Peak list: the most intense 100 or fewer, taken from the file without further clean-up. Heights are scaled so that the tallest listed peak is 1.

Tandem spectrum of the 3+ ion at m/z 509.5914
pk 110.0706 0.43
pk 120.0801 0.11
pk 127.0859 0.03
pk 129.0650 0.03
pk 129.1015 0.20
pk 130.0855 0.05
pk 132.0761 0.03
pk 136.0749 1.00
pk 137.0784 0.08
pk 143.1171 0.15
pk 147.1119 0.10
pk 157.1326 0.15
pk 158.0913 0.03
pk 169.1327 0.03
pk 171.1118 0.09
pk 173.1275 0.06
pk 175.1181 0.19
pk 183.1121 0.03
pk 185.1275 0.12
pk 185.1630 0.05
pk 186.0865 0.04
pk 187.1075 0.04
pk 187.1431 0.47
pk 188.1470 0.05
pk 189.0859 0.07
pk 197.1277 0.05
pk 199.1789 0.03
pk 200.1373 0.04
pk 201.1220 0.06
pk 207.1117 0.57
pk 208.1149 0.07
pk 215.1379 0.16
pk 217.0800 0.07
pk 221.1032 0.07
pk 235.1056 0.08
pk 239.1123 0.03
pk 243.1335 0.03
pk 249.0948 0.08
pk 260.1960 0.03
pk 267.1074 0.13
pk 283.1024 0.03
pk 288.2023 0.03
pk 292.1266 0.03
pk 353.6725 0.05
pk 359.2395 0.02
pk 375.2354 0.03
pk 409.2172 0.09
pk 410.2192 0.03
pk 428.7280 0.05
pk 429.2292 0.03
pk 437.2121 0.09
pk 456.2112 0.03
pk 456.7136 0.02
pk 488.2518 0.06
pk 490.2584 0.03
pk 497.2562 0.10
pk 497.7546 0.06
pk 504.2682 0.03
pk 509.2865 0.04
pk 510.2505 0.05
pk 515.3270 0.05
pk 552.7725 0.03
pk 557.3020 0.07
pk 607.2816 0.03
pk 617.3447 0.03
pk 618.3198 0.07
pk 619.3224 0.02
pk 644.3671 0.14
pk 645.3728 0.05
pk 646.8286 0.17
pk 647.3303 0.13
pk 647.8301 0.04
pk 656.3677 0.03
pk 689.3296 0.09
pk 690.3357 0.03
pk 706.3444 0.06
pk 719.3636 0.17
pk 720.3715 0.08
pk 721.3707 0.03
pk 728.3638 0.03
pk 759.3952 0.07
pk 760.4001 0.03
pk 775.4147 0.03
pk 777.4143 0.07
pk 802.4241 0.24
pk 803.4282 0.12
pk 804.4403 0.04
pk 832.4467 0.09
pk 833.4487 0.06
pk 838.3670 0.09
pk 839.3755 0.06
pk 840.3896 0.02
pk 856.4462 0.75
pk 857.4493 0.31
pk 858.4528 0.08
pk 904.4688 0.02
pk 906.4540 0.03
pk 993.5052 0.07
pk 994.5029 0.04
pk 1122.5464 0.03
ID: AYGIEHPDEGVALR
Confidence: 0.99
Alternative assignments: none
Mods: none
Elemental formula: C67H103N19O22
Theoretical neutral mass: 1525.7525 Da
Precursor mass error: -0.1 ppm
Intensity explained: 62%
Bonds covered: 12 of 13
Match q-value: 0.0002
Order not fixed by the main ion series: G10-V11
Ions assigned:
136.07	imm. Y
856.45	y8
207.11	a2
110.07	imm. H
857.45	y8 13C
175.12	y1
646.83	y12^2
215.14	internal IE-CO
143.12	internal GI-CO
157.13	internal AL-CO
644.37	y6
267.11	internal EH
647.33	y12^2 13C
185.13	internal AL
497.26	y9^2
437.21	internal GIEH
171.11	internal GI
858.45	y8 13C2
235.11	b2
249.09	internal EH-H2O
137.08	imm. Y 13C
208.11	a2 13C
618.32	y11^2
993.51	y9
759.40	y7
488.25	y9-H2O^2
497.75	y9^2 13C
428.73	y8^2
645.37	y6 13C
515.33	y5
647.83	y12^2 13C2
994.50	y9 13C
552.77	y10-H2O^2
1122.55	y10
158.09	y1-NH3
243.13	internal IE
239.11	internal EH-CO
728.36	y13^2
288.20	y2
292.13	b3
760.40	y7 13C
429.23	y8^2 13C
359.24	y3

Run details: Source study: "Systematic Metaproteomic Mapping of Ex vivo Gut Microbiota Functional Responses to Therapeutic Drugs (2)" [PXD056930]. The study tests how 312 therapeutic compounds affect the metaproteomes of six ex vivo cultured human gut microbiota, looking at functional redundancy and antimicrobial resistance proteins. This deposit holds two label-free runs from the drug-screen plates. Sample details: organism: human gut metagenome; material: feces (ex vivo cultured gut microbiota). Protease used: trypsin. Spectra were acquired by HCD fragmentation; the instrument was Orbitrap Exploris 480.